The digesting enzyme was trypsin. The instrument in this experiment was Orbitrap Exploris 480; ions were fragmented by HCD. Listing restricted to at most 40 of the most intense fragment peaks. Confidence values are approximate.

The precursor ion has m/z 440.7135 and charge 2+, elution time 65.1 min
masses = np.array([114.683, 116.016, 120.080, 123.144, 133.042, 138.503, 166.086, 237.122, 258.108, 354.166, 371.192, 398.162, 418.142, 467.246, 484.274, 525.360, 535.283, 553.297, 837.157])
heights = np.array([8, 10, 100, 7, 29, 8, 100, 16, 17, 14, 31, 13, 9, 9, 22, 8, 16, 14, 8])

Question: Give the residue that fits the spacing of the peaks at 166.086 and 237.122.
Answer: The match is alanine (A): gap 71.036, residue mass 71.037.

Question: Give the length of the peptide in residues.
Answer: 7 residues in total.

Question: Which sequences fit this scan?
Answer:
#1 QELLC[Carbamidomethyl]AF (99%)

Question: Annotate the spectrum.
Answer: 120.080 is imm(F) | 133.042 is imm(C(cam)) | 166.086 is y1 | 237.122 is y2 | 258.108 is b2 | 354.166 is b3-NH3 | 371.192 is b3 | 467.246 is b4-NH3 | 484.274 is b4

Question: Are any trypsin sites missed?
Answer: The peptide contains none.